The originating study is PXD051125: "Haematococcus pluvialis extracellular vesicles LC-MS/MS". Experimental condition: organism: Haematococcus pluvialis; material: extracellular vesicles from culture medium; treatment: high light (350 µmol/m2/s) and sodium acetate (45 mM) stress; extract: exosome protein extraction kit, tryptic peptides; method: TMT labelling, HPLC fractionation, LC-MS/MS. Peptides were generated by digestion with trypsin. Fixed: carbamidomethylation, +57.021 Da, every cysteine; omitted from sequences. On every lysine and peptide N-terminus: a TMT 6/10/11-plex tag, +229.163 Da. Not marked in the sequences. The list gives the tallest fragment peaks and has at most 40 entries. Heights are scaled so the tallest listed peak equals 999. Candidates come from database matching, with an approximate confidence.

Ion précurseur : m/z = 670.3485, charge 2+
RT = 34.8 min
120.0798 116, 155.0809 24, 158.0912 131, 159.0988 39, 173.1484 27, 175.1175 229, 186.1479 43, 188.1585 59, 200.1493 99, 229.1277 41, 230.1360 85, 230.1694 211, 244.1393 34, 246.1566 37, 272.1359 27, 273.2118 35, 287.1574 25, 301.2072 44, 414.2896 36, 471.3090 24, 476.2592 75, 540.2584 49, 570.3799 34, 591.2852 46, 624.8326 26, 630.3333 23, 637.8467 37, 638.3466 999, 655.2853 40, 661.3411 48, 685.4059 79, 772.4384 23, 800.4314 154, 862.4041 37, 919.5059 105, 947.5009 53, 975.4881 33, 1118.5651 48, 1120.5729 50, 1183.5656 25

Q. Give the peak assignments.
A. [(175.1175, "y1+ +R"), (246.1566, "y2+ +A"), (540.2584, "y4+ +FM[+15.9949]"), (655.2853, "y5+ +D"), (301.2072, "b1+ +A"), (414.2896, "b2+ +L"), (471.3090, "b3+ +G"), (570.3799, "b4+ +V"), (685.4059, "b5+ +D"), (800.4314, "b6+ +D"), (947.5009, "b7+ +F"), (158.0912, "y1-NH3+"), (229.1277, "y2-NH3+"), (476.2592, "y4-CH4SO+"), (591.2852, "y5-CH4SO+"), (862.4041, "y8-CH4SO+"), (975.4881, "y9-CH4SO+"), (273.2118, "a1+"), (772.4384, "a6+"), (919.5059, "a7+"), (638.3466, "p-CH4SO++"), (661.3411, "p-H2O++"), (120.0798, "imm F"), (230.1694, "intact tag")]

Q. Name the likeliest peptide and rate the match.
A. ALGVDDFM[+15.9949]AR
Reliability: 0.99

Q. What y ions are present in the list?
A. y1, y2, y4 and y5.

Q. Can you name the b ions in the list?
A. b1, b2, b3, b4, b5, b6 and b7.

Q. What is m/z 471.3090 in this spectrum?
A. The peak at m/z 471.3090 is the ion b3+, which here means the first 3 residues (ALG), charge 1+.

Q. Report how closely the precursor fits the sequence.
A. The theoretical m/z is 670.3475, which gives an error of +1.5 ppm.